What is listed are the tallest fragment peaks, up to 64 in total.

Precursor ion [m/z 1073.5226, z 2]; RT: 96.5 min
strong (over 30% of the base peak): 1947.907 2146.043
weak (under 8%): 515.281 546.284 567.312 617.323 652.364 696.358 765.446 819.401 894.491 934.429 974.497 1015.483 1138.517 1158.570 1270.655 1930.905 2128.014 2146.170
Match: VVPGADLIENGFDAMAEELR [90%]
Modified residues: none | Formula: C93H148N24O32S | Monoisotopic mass: 2145.0412 Da | Mass error: -4.9 ppm | Matched intensity: 90% | Bonds covered: 9 of 19 | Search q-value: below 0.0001 | Residues the ladder does not order: P3-L7, G11-F12, A14-M15, E17-R20
Peak labels: 1947.91 -> y18; 2146.04 -> parent; 765.45 -> b8; 567.31 -> internal PGADLI; 894.49 -> b9; 1138.52 -> y10; 819.40 -> y7; 652.36 -> b7; 617.32 -> y5; 546.28 -> y4; 934.43 -> y8; 1015.48 -> y19-NH3 2+

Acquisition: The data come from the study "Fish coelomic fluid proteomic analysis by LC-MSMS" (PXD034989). Digestion enzyme: trypsin. Acquisition instrument: timsTOF Pro.